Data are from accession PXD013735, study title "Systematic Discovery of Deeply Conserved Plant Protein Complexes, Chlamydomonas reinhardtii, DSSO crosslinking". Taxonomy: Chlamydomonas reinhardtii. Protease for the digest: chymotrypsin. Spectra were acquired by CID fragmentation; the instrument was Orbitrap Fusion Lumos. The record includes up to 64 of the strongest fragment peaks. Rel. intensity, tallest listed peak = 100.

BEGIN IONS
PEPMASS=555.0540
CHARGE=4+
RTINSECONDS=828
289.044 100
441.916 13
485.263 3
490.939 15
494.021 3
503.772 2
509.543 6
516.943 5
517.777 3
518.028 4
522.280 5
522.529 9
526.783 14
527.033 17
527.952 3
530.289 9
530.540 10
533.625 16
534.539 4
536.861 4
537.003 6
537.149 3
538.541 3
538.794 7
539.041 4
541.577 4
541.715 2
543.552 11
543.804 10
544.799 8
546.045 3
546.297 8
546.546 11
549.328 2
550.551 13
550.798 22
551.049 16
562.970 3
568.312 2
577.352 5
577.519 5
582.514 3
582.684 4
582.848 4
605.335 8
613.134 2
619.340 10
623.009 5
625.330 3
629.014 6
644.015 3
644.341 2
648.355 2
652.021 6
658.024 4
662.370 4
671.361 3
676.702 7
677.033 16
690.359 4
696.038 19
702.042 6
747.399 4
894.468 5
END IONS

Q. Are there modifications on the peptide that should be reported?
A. No, there is none to report.

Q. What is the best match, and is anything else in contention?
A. GGRNKRRGSKPEFQSKASGGL 99%

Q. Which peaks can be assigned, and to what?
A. 550.80 is parent-NH3++++, 696.04 is b20+++, 551.05 is parent-NH3++++ isotope, 533.63 is b14+++, 677.03 is b19+++, 490.94 is b13+++, 550.55 is parent-H2O++++, 441.92 is b12+++, 619.34 is y7+, 605.34 is b16+++, 629.01 is b17+++, 516.94 is y15+++, 894.47 is y9+, 662.37 is b12++, 747.40 is y8+, 658.02 is b18+++, 549.33 is b10++